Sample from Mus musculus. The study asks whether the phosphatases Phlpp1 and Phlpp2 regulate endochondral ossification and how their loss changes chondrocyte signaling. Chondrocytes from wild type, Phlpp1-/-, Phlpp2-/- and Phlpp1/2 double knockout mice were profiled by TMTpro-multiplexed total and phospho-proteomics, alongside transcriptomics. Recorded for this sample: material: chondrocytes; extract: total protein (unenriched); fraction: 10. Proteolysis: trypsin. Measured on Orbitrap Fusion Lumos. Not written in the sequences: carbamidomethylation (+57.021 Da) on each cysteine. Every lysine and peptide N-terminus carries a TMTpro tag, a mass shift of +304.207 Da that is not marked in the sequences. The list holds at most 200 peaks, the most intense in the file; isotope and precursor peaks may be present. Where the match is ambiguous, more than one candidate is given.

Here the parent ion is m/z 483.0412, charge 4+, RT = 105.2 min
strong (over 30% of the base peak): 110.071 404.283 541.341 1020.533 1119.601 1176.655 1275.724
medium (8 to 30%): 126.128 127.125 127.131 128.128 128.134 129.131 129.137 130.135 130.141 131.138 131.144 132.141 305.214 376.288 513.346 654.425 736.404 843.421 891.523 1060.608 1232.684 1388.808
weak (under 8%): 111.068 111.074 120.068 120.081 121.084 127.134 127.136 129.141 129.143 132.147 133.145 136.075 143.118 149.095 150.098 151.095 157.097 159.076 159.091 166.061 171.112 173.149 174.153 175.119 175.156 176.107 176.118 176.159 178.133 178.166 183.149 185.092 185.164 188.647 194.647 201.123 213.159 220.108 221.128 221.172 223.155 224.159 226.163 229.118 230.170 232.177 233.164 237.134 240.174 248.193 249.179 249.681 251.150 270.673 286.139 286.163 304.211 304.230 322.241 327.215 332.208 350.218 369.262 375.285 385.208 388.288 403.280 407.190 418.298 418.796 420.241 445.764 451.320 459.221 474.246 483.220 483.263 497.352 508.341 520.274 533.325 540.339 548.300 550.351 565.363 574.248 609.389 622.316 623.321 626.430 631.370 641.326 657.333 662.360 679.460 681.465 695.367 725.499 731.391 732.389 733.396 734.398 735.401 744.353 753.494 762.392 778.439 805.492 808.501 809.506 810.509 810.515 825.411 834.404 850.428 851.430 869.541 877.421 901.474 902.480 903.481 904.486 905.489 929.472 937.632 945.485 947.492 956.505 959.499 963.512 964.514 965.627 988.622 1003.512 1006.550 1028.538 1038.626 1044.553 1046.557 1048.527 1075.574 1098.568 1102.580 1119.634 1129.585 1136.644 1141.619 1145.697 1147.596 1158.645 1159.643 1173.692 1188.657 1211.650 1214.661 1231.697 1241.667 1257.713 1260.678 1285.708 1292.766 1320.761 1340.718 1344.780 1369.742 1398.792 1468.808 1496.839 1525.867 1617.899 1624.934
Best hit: VHLVGIDIFTGK + a sodium ion in place of a proton (+21.982 Da) (site open) - strong, 90%
Neutral mass: 1928.136 Da
Assignments: 541.34 is b2 | 404.28 is b1 | 110.07 is immonium H | 1275.72 is y9 | 1176.66 is y8 | 513.35 is a2 | 376.29 is a1 | 1060.61 is b7 | 130.14 is reporter | 129.13 is reporter | 132.14 is reporter | 131.14 is reporter | 131.14 is reporter | 130.14 is reporter | 128.13 is reporter | 129.14 is reporter | 128.13 is reporter | 127.13 is reporter | 1388.81 is y10 | 305.21 is whole tag | 126.13 is reporter | 127.13 is reporter | 654.43 is b3 | 508.34 is y2 | 120.08 is immonium F | 451.32 is y1 | 626.43 is a3 | 609.39 is y3 | 1006.55 is y6 | 810.52 is b5 | 185.16 is internal LV-CO | 251.15 is internal HL | 1525.87 is y11 | 223.16 is internal HL-CO | 753.49 is b4 | 1173.69 is b8 | 407.19 is internal VGID(+21.98) | 1119.63 is y7 | 725.50 is a4 | 111.07 is immonium H M+1 | 1292.77 is a9 | 869.54 is y5 | 1320.76 is b9 | 1257.71 is y9-H2O | 1145.70 is a8 | 143.12 is internal GI-CO | 213.16 is internal LV | 1158.65 is y8-H2O | 350.22 is internal HLV | 226.16 is y1^2 | 132.15 is reporter | 121.08 is immonium F M+1 | 171.11 is internal GI | 157.10 is internal VG | 129.14 is reporter | 129.14 is reporter | 159.08 is internal TG | 133.15 is reporter | 224.16 is internal HL-CO M+1 | 127.13 is reporter | 127.14 is reporter